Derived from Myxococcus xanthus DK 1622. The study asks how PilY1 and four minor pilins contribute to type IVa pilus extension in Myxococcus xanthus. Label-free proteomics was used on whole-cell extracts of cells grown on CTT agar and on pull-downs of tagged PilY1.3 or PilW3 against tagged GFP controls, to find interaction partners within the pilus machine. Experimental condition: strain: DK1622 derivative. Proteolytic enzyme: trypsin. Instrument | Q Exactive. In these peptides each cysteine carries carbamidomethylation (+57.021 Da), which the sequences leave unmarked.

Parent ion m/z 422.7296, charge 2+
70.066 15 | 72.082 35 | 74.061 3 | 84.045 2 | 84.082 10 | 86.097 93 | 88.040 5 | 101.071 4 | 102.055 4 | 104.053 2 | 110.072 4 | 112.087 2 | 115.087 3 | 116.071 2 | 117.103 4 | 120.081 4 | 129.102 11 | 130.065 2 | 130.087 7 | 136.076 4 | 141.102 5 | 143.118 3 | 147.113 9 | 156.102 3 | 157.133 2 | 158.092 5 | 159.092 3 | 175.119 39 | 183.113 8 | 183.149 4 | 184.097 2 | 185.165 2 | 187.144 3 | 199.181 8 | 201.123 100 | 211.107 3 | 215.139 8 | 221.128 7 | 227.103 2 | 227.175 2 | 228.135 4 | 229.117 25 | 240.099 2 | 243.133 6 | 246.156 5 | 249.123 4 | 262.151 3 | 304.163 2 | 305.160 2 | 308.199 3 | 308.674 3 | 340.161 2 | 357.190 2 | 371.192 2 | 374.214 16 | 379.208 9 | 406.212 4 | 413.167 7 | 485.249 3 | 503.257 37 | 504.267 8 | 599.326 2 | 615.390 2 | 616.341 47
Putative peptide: DLLEQAR
ID confidence: 0.98
Mods: none
Calculated mass: 843.4450 Da
Mass error: -0.5 ppm
Share of listed intensity explained: 66%
Cleavages seen: 5 of 6
Protein match: Alanine--tRNA ligase (alaS, Q1D084)
Peak identities: a2 at 201.12; L/I immonium at 86.10; y5 at 616.34; y1 at 175.12; y4 at 503.26; b2 at 229.12; y3 at 374.21; int(LE-CO) at 215.14; int(LL-CO) at 199.18; int(LE) at 243.13; y1-NH3 at 158.09; y2 at 246.16; a1 at 88.04; Q immonium at 101.07; E immonium at 102.06; y4-H2O at 485.25; b2-H2O at 211.11; y5²⁺ at 308.67; R-NH3 immonium at 112.09; E-H2O immonium at 84.05; int(LL) at 227.18; y3-NH3 at 357.19; int(LEQ) at 371.19